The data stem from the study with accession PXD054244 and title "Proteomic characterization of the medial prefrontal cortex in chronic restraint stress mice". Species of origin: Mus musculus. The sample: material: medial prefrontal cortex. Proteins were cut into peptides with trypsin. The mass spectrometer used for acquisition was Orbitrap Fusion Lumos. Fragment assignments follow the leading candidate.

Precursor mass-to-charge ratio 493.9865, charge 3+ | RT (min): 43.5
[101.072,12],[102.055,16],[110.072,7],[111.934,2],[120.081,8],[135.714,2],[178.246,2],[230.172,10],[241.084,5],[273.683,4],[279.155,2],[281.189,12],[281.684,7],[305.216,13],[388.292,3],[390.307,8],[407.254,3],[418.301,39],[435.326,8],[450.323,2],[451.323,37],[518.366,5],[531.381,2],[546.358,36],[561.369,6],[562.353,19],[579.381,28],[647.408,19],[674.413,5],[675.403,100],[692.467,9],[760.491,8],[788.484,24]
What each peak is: b(3) at 675.403; b(1) at 418.301; y(1) at 451.323; b(2) at 546.358; y(2) at 579.381; b(4) at 788.484; y(2)-NH3 at 562.353; a(3) at 647.408; immonium E at 102.055; intact tag at 305.216; immonium Q at 101.072; y(3) at 692.467; a(4) at 760.491; a(1) at 390.307; y(2)-NH3++ at 281.684; y(2)-H2O at 561.369; a(2) at 518.366
Call: [TMTpro]-LQELIQK[TMTpro], probability 85%; alternatively [TMTpro]-LQEILQK[TMTpro], probability 15%
Mass alone cannot separate the I and L versions.
Chemical formula: C55[13C]14H120N12[15N]4O18; Theoretical neutral mass: 1478.9318 Da; Error: +4.0 ppm